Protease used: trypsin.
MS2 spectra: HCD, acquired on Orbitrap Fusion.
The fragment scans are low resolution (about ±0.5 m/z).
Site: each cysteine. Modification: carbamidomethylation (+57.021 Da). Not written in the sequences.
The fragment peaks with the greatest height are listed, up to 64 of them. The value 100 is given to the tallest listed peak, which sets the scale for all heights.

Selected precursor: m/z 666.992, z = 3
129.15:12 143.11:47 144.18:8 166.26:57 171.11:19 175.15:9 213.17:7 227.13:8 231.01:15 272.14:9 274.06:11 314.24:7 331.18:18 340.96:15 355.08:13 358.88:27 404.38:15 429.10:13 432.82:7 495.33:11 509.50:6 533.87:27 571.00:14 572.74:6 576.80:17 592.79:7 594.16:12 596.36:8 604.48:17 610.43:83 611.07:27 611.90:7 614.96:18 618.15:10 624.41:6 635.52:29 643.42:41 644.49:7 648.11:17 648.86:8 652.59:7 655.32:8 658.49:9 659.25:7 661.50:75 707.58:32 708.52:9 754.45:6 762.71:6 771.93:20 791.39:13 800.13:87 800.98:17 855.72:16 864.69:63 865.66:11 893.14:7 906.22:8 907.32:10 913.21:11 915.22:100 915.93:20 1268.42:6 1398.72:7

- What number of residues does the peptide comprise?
  17 amino acid residues.

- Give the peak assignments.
  175.15  y1
331.18  y2
166.26  y2(2+)
274.06  y4(2+)
404.38  y6(2+)
594.16  y9(2+)
643.42  y10(2+)
707.58  y11(2+)
800.13  y13(2+)
533.87  y13(3+)
864.69  y14(2+)
576.80  y14(3+)
915.22  y15(2+)
610.43  y15(3+)
648.11  y16(3+)
171.11  b2
272.14  b3
913.21  b16(2+)
314.24  y2-17
143.11  a2

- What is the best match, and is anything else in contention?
  GLTEGQKVSYEMETDRR
Assignment confidence: very high

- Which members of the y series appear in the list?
  y1, y2, y4, y6, y9, y10, y11, y13, y14, y15 and y16.

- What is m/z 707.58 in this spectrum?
  Peak at m/z 707.58, assigned y11(2+): the last 11 residues (KVSYEMETDRR), charge 2+.